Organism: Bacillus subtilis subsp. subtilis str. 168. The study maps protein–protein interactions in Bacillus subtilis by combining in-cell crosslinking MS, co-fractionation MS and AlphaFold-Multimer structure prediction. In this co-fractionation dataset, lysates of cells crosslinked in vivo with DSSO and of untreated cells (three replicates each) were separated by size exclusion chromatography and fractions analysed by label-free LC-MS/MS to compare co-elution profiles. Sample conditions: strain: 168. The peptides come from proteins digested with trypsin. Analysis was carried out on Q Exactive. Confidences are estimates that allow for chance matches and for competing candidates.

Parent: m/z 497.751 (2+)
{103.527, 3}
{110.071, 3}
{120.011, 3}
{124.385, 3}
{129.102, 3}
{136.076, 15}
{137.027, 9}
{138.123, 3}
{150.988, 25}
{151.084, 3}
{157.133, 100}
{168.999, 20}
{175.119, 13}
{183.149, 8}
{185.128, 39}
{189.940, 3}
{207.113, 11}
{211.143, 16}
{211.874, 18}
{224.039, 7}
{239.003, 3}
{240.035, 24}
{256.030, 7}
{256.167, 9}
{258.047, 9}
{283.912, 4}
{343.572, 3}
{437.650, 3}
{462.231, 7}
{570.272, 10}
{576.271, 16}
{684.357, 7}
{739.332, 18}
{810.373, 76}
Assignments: 175.119: y1 +R; 462.231: y4 +TGE; 576.271: y5 +N; 739.332: y6 +Y; 810.373: y7 +A; 185.128: b2 +AI; 256.167: b3 +A; 157.133: a2; 136.076: immonium Y
Best candidate: AIAYNTGER
Assignment confidence: very high, 99%
PTMs: none | Chemical formula: C42H67N13O15 | Monoisotopic mass: 993.4880 Da | Share of listed intensity explained: 59% | Bond coverage: 5 of 8 | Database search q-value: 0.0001 | Protein's organism: Bacillus subtilis | Precursor neutral mass: 993.487 Da | Residues the ladder does not order: A1-I2, T6-E8